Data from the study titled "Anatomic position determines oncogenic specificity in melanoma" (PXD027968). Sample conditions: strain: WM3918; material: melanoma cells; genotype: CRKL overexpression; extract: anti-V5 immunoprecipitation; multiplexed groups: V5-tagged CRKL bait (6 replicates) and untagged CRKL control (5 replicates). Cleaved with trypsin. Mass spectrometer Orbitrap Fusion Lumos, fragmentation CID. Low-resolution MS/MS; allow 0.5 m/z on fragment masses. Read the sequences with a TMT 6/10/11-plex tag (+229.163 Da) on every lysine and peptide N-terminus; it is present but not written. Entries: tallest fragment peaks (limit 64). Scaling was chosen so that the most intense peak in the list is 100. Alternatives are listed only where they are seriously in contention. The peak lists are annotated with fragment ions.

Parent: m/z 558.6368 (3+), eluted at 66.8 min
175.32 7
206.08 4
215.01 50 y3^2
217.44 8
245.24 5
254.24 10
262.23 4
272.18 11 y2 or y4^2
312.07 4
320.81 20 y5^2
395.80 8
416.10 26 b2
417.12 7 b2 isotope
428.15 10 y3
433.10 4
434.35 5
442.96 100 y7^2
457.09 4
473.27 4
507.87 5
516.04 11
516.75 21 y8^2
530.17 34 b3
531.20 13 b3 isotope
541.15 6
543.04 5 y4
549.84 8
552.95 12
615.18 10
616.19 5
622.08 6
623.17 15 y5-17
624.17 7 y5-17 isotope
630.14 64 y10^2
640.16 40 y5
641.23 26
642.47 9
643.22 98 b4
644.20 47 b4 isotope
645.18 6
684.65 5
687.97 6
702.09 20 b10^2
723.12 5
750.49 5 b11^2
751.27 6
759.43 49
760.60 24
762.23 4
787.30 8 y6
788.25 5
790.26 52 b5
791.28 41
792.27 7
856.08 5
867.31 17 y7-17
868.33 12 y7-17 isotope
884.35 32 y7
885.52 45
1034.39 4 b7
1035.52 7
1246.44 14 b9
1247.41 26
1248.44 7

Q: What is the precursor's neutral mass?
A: (m/z − 1.00728) × 3 = 1672.889 Da.

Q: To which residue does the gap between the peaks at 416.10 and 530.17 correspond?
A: Taking the difference yields 114.07, in agreement with asparagine (N), residue mass 114.04.

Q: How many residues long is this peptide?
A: Number of residues: 12.

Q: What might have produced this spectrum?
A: ADNIFPFPDRPR, confident, 99%

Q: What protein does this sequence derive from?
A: Cytoplasmic polyadenylation element-binding protein 4 (CPEB4, Q17RY0), residues 368 to 379.

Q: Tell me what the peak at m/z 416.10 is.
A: m/z 416.10 is identified as b2, representing the first 2 residues (AD), charge 1+.